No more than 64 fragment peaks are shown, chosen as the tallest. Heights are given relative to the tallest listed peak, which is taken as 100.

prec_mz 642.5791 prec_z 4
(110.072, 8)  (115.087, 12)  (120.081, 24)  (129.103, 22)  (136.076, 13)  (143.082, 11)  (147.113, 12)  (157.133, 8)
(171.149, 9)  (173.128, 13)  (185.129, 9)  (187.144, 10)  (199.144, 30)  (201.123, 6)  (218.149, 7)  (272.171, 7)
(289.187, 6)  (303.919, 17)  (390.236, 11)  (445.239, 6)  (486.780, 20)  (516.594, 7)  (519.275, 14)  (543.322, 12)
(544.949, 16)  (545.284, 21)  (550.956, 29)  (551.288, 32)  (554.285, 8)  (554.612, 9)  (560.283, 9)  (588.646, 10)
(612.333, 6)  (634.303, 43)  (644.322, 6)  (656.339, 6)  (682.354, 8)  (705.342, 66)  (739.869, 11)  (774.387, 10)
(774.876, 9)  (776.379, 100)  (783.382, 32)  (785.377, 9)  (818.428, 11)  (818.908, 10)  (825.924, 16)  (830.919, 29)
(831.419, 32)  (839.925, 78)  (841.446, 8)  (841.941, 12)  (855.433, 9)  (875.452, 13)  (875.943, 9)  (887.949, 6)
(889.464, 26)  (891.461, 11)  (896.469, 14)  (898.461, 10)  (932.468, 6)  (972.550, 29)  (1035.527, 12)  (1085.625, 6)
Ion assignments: y1 at 147.113, y2 at 218.149, y3 at 289.187, y4 at 390.236, y5 at 519.275, y6 at 634.303, y7 at 705.342, y8 at 776.379, y9 at 889.464, y9^2 at 445.239, y11^2 at 545.284, b5 at 656.339, b6 at 785.377, b7 at 898.461, b8 at 1035.527, b11^2 at 682.354, b12^2 at 739.869, b13^2 at 783.382, b14^2 at 839.925, b14^3 at 560.283, b15^2 at 896.469, y1-H2O at 129.103, y2-NH3 at 201.123, b13-H2O^2 at 774.387, b13-NH3^2 at 774.876, b14-H2O^2 at 830.919, b14-NH3^2 at 831.419, b15-NH3^2 at 887.949, int. AA-CO at 115.087, int. AA at 143.082, int. LA-CO at 157.133, int. LA at 185.129, H immonium at 110.072
Rank 1: [Carbamyl]-DRVLEELHKAEDSLLAADETAAK
Chance of being right: 30%
Measured neutral mass: 2566.287 Da

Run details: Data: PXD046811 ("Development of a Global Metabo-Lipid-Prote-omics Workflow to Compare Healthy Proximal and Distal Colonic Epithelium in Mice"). Sample origin: Mus musculus. Recorded for this sample: genotype: wild type; health: healthy. Proteins were proteolysed with trypsin. Fragmentation by HCD; spectra measured on Q Exactive HF-X.